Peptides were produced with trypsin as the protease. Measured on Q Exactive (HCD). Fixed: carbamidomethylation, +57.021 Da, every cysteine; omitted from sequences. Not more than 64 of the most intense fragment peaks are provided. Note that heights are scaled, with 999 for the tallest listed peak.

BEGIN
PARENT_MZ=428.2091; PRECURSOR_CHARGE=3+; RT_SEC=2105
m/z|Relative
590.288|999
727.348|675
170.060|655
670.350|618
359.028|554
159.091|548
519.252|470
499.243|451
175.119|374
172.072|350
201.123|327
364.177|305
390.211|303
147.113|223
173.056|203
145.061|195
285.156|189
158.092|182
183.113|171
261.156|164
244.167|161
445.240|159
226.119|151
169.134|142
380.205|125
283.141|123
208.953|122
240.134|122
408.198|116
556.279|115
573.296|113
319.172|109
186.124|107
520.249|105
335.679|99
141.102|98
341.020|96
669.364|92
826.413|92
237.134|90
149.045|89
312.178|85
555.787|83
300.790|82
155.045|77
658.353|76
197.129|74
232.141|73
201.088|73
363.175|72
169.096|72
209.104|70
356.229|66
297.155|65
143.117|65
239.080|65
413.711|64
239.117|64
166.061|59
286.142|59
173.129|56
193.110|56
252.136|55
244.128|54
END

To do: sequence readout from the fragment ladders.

Neutral precursor mass: 1281.605 Da, from m/z 428.2091 at charge 3+.

y ions: C-terminus first, starting mass water plus a proton (19.018):
y1 175.119: +156.101 = R
y2 232.141: +57.022 = G
y3 319.172: +87.031 = S
y4 390.211: +71.039 = A
y5 519.252: +129.041 = E
y6 590.288: +71.036 = A
y7 727.348: +137.060 = H
y8 826.413: +99.065 = V
Gap between the last y ion and the whole peptide (MH+): 456.20 = an unresolved gap

b fragments, read from the N-terminus, starting with one proton (1.007):
b2 173.056: +172.049 = a mass that would fit D + G
b3 286.142: +113.086 = L/I
b(n) 556.279: +270.137 = a mass that would fit N + R

Across the two ladders, b 286.142 to the complement of y 826.413: 171.07 = a mass that would fit G + N

The steps fix [172.049]L[171.07]VHAEASGR, where a mass stands for residues that they leave open. L is written for L/I.

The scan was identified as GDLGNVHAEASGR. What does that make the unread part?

- GD: calculated 172.048, observed 172.049
- GN: calculated 171.064, observed 171.07
Total: 1281.606 Da calculated, 1281.605 Da from the precursor.

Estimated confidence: 0.99
Ions assigned:
y6 590.288
y7 727.348
y5 519.252
y10++ 499.243
y1 175.119
internal GN 172.072
y7++ 364.177
y4 390.211
b2 173.056
a2 145.061
internal LGN 285.156
y1-NH3 158.092
internal GNVH 408.198
b6 556.279
y3 319.172
y8 826.413
internal VH 237.134
y11++ 555.787
b2-H2O 155.045
y2 232.141
internal AE 201.088
internal HA 209.104
y8++ 413.711
b3 286.142